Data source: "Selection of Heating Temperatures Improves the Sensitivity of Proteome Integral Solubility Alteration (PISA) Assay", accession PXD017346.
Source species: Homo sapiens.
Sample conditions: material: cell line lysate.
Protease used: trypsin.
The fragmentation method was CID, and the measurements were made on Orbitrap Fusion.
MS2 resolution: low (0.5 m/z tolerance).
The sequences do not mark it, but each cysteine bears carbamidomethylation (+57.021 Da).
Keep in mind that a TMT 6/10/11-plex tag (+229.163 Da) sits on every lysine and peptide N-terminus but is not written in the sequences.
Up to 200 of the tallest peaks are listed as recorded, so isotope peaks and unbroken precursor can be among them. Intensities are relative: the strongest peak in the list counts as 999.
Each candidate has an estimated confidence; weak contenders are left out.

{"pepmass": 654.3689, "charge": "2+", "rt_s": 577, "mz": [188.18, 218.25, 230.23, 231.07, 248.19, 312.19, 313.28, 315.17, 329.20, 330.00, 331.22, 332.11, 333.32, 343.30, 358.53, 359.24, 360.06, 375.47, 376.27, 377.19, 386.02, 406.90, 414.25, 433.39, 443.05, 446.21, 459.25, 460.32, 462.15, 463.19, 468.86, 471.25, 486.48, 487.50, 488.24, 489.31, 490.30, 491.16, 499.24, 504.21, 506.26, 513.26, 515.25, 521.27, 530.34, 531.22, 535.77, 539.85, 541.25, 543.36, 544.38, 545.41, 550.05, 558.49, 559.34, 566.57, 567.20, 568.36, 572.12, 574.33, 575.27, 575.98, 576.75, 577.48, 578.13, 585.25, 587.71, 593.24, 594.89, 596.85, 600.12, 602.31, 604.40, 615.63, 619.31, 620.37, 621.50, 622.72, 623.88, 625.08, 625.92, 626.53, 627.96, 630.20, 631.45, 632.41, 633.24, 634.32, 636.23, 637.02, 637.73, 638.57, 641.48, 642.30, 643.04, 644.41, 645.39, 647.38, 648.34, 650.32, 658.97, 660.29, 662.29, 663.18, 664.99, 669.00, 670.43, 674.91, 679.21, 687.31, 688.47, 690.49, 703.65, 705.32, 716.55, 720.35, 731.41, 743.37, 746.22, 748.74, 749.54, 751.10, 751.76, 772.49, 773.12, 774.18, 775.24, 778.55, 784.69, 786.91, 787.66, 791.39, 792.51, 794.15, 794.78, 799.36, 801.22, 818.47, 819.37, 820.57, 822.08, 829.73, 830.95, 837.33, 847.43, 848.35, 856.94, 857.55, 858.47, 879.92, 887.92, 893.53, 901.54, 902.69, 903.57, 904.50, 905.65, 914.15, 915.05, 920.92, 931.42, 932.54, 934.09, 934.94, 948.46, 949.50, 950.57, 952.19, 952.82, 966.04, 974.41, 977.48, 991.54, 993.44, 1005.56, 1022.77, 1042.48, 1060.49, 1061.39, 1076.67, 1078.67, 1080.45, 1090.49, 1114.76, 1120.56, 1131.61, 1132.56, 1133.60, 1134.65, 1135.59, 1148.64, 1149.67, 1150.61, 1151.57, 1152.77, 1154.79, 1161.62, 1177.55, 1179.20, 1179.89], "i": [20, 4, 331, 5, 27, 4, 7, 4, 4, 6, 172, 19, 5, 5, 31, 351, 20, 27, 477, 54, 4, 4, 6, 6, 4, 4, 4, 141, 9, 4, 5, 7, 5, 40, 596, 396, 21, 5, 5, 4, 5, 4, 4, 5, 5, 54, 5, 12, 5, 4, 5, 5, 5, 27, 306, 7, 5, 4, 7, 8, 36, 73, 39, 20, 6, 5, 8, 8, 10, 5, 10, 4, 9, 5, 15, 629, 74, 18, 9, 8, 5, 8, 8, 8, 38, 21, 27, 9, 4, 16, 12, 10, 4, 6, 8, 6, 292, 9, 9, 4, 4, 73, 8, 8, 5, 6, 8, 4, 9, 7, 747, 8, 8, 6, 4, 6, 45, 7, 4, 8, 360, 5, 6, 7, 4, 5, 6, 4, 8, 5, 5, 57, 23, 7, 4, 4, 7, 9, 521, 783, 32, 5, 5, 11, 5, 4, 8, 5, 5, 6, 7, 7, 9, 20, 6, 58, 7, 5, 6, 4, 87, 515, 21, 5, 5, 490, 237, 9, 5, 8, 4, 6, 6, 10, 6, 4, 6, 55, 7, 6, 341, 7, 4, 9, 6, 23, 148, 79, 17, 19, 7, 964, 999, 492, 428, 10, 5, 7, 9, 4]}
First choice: EEAEMLK 0.99
Monoisotopic mass: 1306.7208 Da
Error: +1.8 ppm
Bond coverage: 6 of 6
Neutral mass: 1306.723 Da
Residues the ladder does not order: none
Interpreted peaks: a1 331.22; b1 359.24; b1 M+1 360.06; y4++ 375.47; y1 376.27; y1 M+1 377.19; a2 460.32; b2 488.24; a3 531.22; b3 559.34; y3 620.37; y3 M+1 621.50; parent-H2O++ 645.39; a4 660.29; b4 688.47; y4-H2O 731.41; y4 749.54; a5 791.39; b5 819.37; y5 820.57; a6 904.50; y6-H2O 931.42; b6 932.54; y6 949.50; y6 M+1 950.57